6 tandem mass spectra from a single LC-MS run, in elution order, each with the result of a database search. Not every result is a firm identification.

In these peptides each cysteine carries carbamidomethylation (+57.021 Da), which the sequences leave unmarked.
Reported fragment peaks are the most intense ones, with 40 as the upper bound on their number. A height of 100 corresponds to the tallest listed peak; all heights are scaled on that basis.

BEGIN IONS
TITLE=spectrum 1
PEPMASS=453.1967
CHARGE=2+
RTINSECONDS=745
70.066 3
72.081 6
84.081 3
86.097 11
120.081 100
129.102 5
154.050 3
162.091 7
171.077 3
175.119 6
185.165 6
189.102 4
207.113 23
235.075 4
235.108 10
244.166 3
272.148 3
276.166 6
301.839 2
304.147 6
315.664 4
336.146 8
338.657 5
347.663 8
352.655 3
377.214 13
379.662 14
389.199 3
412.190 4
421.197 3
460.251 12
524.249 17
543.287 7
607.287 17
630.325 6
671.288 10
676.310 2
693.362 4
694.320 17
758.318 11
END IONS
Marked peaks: 175.119 is y1, 276.166 is y2, 377.214 is y3, 524.249 is y4, 671.288 is y5, 336.146 is y5²⁺, 758.318 is y6, 379.662 is y6²⁺, 235.108 is b2, 460.251 is y4-CH4SO, 607.287 is y5-CH4SO, 304.147 is y5-CH4SO²⁺, 694.320 is y6-CH4SO, 347.663 is y6-CH4SO²⁺, 207.113 is a2, 421.197 is p-CH4SO²⁺, 235.075 is int. SM[Oxidation], 120.081 is imm(F)
Peptide: FSM[Oxidation]M[Oxidation]TTR
Confidence in the match: high, 99%
Other contenders: n/a
Error: +0.6 ppm; Matched intensity: 75%; Source protein: General stress protein FMN-binding split barrel domain-containing protein (SMACR_00802, A0A8S8ZZU6); Protein positions: 99-105; Organism: Sordaria macrospora

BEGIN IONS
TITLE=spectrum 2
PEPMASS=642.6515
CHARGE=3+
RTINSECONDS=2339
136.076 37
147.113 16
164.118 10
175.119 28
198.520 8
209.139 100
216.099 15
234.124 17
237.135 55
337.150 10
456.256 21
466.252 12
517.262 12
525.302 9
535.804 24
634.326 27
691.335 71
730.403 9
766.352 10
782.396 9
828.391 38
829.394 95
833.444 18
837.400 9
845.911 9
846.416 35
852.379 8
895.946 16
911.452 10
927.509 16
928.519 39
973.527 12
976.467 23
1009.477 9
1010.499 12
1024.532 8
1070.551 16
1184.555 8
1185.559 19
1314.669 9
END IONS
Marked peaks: 175.119 is y1, 691.335 is y6, 828.391 is y7, 1184.555 is y10, 237.135 is b2, 209.139 is a2
Peptide: HVETFKDQIHGWMAAR
Confidence in the match: fairly high, 90%
Other contenders: n/a
Error: -2.1 ppm; Matched intensity: 33%; Source protein: Dienelactone hydrolase domain-containing protein (SMACR_05023, A0A8S9A2Q1); Protein positions: 291-306; Organism: Sordaria macrospora

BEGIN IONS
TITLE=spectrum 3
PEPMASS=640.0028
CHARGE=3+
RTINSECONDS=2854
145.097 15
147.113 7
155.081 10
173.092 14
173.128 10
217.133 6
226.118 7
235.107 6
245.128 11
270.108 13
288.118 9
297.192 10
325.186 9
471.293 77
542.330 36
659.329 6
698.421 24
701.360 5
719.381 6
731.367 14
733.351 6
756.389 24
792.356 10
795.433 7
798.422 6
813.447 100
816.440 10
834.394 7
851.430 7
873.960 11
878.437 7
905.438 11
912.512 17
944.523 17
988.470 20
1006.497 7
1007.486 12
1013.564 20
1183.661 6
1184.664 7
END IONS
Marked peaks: 731.367 is y6, 878.437 is y7, 1007.486 is y8, 798.422 is b7, 226.118 is b2-NH3
Peptide: NKIDVEVIEFPTDDKR
Confidence in the match: fairly high, 90%
Other contenders: n/a
Error: +1.2 ppm; Matched intensity: 8%; Source protein: Carbamoyl phosphate synthase arginine-specific large chain, mitochondrial (SMACR_04331, A0A8S9A1H8); Protein positions: 1033-1048; Organism: Sordaria macrospora

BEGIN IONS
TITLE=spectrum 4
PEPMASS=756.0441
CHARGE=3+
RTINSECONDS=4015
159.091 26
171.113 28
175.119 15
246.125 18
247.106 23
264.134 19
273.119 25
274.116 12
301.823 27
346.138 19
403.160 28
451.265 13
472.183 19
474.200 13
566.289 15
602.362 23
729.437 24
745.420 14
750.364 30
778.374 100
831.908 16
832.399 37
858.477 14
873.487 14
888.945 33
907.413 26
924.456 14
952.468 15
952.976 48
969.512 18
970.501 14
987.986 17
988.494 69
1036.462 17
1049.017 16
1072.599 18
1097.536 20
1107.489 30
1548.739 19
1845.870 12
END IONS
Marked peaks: 729.437 is y7, 858.477 is y8, 1072.599 is y10, 171.113 is b2, 750.364 is p-NH3³⁺
Peptide: AVGECKPGM[Oxidation]TFTIEPMIALGK
Confidence in the match: low, 60%
Other contenders: anything else, low, 40%

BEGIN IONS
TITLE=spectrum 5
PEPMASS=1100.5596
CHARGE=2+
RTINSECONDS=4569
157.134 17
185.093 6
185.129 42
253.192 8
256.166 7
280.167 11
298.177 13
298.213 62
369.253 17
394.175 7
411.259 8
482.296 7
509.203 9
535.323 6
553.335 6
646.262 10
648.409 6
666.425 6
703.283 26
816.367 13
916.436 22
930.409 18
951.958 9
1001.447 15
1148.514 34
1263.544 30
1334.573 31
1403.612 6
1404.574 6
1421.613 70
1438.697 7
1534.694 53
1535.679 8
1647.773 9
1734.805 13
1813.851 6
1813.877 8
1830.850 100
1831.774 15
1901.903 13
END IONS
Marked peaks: 394.175 is y3, 509.203 is y4, 646.262 is y5, 703.283 is y6, 816.367 is y7, 930.409 is y8, 1001.447 is y9, 1148.514 is y10, 1263.544 is y11, 1334.573 is y12, 1421.613 is y13, 1534.694 is y14, 1647.773 is y15, 1734.805 is y16, 916.436 is y17²⁺, 951.958 is y18²⁺, 185.129 is b2, 298.213 is b3, 369.253 is b4, 553.335 is b6, 666.425 is b7, 1403.612 is y13-H2O, 1404.574 is y13-NH3, 1813.851 is y17-H2O, 535.323 is b6-H2O, 648.409 is b7-H2O, 157.134 is a2, 185.093 is int. PS, 280.167 is int. PSI-H2O, 298.177 is int. PSI, 411.259 is int. PSIL
Peptide: AIIAPSILSADFANLGHDCSK
Confidence in the match: high, 99%
Other contenders: n/a
Error: +2.4 ppm; Matched intensity: 77%; Source protein: Ribulose-phosphate 3-epimerase (SMACR_00452, A0A8S8ZUJ6); Protein positions: 5-25; Organism: Sordaria macrospora

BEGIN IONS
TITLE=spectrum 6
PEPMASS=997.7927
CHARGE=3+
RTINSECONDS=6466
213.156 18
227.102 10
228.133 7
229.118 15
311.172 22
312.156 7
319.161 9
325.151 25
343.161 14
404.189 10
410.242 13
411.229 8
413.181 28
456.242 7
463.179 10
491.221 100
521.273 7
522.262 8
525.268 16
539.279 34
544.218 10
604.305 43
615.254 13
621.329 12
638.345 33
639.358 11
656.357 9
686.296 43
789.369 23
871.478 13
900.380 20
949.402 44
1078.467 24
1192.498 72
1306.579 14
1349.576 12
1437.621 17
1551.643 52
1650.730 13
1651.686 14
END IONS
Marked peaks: 404.189 is y3, 491.221 is y4, 604.305 is y5, 789.369 is y7, 949.402 is y8, 1078.467 is y9, 1192.498 is y10, 1551.643 is y13, 1650.730 is y14, 229.118 is b2, 343.161 is b3, 456.242 is b4, 656.357 is b6, 325.151 is b3-H2O, 539.279 is b5-H2O, 638.345 is b6-H2O, 227.102 is int. PE, 228.133 is int. NL, 413.181 is int. PEW, 686.296 is int. PEWMAA
Peptide: EVNLTVPEWMAAVDMLNECGQISNDR
Confidence in the match: high, 99%
Other contenders: n/a
Error: -0.3 ppm; Matched intensity: 71%; Source protein: Uncharacterized protein (SMACR_00141, A0A8S8ZJ23); Protein positions: 73-98; Organism: Sordaria macrospora

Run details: The sample was prepared from Sordaria macrospora. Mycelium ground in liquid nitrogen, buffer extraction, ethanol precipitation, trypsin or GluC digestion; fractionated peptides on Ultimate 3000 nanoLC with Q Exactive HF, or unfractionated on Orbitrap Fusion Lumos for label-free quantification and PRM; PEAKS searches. Recorded for this sample: strain: R19027 (wild type); genotype: wild type; genome: PRJNA391581; material: mycelium; time: 7 days; medium: BMM liquid medium; method: trypsin digestion, pH 8. Protein digestion was performed with trypsin.